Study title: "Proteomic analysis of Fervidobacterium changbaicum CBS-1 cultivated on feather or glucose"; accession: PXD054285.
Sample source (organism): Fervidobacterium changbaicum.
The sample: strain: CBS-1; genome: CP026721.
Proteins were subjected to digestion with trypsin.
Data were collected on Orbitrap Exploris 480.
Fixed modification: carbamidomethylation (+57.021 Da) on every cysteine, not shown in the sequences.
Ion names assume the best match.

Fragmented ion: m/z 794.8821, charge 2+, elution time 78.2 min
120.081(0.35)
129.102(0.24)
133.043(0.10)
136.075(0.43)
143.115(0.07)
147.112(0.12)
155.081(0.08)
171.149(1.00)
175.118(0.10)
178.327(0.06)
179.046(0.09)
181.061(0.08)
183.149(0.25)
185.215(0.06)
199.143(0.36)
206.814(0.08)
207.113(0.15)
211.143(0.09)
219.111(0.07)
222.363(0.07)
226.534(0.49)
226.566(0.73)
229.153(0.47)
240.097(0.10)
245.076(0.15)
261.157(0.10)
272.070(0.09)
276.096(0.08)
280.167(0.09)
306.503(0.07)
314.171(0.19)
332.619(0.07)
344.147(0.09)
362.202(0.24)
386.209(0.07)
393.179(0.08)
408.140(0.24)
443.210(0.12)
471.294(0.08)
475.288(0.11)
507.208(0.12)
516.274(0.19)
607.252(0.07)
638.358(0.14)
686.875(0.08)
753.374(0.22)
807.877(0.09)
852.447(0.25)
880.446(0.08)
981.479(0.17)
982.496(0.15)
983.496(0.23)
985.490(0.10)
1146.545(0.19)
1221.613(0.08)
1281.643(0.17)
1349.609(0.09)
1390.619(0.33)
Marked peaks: 147.112 [y1 +K], 261.157 [y2 +N], 362.202 [y3 +T], 475.288 [y4 +L], 638.358 [y5 +Y], 753.374 [y6 +D], 852.447 [y7 +V], 983.496 [y8 +M], 1146.545 [y9 +Y], 1390.619 [y11 +DE], 199.143 [b2 +VV], 314.171 [b3 +D], 443.210 [b4 +E], 129.102 [y1-H2O], 171.149 [a2], 344.147 [int VDE], 408.140 [int DEY], 507.208 [int VDEY], 136.075 [Y immonium]
Matches:
1. VVDEYMVDYLTNK (99%)
PTMs: none
Chemical formula: C71H109N15O24S
Calculated mass: 1587.7491 Da
Mass error: +0.4 ppm
Share of listed intensity explained: 46%
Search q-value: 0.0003
Observed mass: 1587.750 Da